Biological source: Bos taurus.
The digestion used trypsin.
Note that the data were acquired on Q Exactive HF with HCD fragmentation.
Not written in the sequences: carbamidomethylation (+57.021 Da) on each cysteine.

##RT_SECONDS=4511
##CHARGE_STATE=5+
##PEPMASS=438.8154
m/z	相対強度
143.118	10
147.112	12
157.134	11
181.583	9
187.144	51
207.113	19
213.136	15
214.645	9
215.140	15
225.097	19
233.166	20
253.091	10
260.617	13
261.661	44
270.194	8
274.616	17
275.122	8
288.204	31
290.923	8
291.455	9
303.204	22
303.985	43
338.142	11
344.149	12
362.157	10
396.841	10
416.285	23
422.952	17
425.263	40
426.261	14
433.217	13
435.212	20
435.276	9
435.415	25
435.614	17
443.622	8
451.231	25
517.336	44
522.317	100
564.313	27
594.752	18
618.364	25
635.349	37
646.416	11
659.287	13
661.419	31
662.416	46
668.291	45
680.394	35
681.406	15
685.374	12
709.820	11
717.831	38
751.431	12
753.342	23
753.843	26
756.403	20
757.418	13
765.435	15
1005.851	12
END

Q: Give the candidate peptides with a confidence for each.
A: {"SHHGEEERPEFVAYPHLR": "near certain"}

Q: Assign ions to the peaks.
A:
- 181.58: b3 2+
- 213.14: y3 2+
- 225.10: b2
- 261.66: y4 2+
- 270.19: y2-H2O
- 274.62: b5 2+
- 288.20: y2
- 344.15: b3-H2O
- 362.16: b3
- 396.84: b10 3+
- 425.26: y3
- 435.21: precursor-H2O 5+
- 435.42: precursor-NH3 5+
- 435.61: precursor-NH3 5+ iso1
- 522.32: y4
- 594.75: b10 2+
- 659.29: b11-H2O 2+
- 668.29: b11 2+
- 685.37: y5
- 717.83: b12 2+
- 753.34: b13 2+
- 753.84: b13 2+ iso1
- 756.40: y6
Another precursor seems to contribute: EHALLAYTLGVK [z=3] - y1 147.11, y3 303.20, y4 416.29, b4 451.23, y5 517.34, b5 564.31, b6 635.35, y7 751.43